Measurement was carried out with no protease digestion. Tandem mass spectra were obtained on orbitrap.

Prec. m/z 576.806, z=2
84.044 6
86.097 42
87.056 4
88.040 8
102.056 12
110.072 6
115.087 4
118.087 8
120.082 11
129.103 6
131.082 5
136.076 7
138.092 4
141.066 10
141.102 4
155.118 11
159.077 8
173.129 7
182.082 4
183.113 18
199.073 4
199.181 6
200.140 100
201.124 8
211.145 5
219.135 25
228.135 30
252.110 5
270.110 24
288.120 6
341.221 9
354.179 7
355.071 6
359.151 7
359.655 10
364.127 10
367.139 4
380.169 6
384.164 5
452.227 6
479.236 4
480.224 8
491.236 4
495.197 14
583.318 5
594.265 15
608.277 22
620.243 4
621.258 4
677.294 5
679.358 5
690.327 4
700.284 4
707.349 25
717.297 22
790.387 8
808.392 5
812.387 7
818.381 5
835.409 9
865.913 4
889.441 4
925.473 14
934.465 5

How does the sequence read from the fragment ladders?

With m/z 576.806 and charge 2+, the precursor has a neutral mass of 1151.597 Da.

y ions: C-terminus first, starting mass water plus a proton (19.018):
y1 118.087: +99.069 = V
y2 219.135: +101.048 = T
y? 583.318: +364.183 = a stretch of undetermined residues
y? 812.387: +229.069 = maybe D + N; order not shown
y? 925.473: +113.086 = L/I
Last y ion to whole peptide (MH+): 227.13 = maybe A + R, or L/I + N, or Q + V; order not shown

b ions, from the N-terminus, starting at a proton (1.007):
b2 228.135: +227.128 = maybe A + R, or L/I + N, or Q + V; order not shown
b3 341.221: +113.086 = L/I
b? 707.349: +366.128 = a stretch of undetermined residues
b? 835.409: +128.060 = Q
b? 934.465: +99.056 = V
Remainder from the last b ion to MH+ minus water: 200.13 = maybe L/I + S, or T + V; order not shown

Across the two ladders, b 707.349 to the complement of y 583.318: 137.05 = H

Combined: <227.128>L<229.069>HQVTV. These steps give only the mass of each gap. Read L as L or I.

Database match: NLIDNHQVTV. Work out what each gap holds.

227.128 Da is NL, whose residues add up to 227.127.
229.069 Da is DN, whose residues add up to 229.070.
Total: 1151.593 Da calculated, 1151.597 Da from the precursor.

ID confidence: 0.99
Annotated peaks:
a2 200.140
L/I immonium 86.097
b2 228.135
y2 219.135
b6 707.349
DNHQ internal 495.197
y8 925.473
b7 835.409
b3 341.221
IDNH internal 480.224
D immonium 88.040
y2-H2O 201.124
y1 118.087
b6++ 354.179
y7 812.387
H immonium 110.072
NHQ internal 380.169
Q-NH3 immonium 84.044
NH internal 252.110
b7-NH3 818.381
y5 583.318
b8 934.465
y6-H2O 679.358
NHQV internal 479.236
DNH internal 367.139
a1 87.056
b6-NH3 690.327